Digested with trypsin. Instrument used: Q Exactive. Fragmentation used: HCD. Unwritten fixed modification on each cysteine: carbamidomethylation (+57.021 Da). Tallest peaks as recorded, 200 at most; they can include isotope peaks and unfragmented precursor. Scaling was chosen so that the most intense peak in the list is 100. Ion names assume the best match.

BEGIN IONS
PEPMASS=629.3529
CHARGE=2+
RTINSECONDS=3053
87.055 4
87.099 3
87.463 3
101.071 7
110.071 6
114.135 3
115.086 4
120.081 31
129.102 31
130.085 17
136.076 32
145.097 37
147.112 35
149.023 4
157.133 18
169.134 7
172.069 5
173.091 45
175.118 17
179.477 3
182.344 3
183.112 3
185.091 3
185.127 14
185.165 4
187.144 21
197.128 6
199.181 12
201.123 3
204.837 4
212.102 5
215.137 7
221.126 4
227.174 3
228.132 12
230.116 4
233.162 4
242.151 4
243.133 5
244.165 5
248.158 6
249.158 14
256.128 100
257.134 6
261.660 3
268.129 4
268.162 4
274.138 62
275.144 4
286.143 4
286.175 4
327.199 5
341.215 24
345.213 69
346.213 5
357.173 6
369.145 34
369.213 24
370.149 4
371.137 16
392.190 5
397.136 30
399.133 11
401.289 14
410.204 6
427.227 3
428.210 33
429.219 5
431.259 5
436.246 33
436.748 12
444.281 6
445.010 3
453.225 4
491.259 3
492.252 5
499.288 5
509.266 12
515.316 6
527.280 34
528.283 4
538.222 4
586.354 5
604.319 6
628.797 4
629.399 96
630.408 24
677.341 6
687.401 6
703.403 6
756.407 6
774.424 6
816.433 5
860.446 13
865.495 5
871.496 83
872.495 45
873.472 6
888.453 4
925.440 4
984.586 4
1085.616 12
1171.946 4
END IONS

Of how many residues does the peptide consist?
Its length is 13 residues.

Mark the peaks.
* 147.112 = y1 +K
* 248.158 = y2 +T
* 345.213 = y3 +P
* 444.281 = y4 +V
* 515.316 = y5 +A
* 586.354 = y6 +A
* 687.401 = y7 +T
* 774.424 = y8 +S
* 871.496 = y9 +P
* 436.246 = y9(2+)
* 1085.616 = y11 +TL
* 173.091 = b2 +TA
* 274.138 = b3 +T
* 129.102 = y1-18
* 130.085 = y1-17
* 327.199 = y3-18
* 256.128 = b3-18
* 369.213 = b4-18
* 145.097 = a2
* 169.134 = int(VP-28)
* 185.091 = int(PS)
* 187.144 = int(TL-28)
* 197.128 = int(VP)
* 215.137 = int(TL)
* 242.151 = int(AAV)
* 268.162 = int(AVP)
* 286.175 = int(ATL)
* 357.173 = int(PSTA)
* 428.210 = int(PSTAA)
* 527.280 = int(PSTAAV)
* 257.134 = b3-18 isotope
* 275.144 = b3 isotope
* 346.213 = y3 isotope
* 436.748 = y9(2+) isotope
* 528.283 = int(PSTAAV) isotope
* 872.495 = y9 isotope

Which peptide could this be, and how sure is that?
1. TATLPSTAAVPTK (very high, 99%)

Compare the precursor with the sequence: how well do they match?
Since the calculated m/z is 629.3561, the error works out to -5.1 ppm.

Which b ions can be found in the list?
b2 and b3.

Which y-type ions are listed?
y1, y2, y3, y4, y5, y6, y7, y8, y9 and y11.

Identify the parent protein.
HMG2-induced ER-remodeling protein 1 (HER1, Q12276), residues 45 to 57.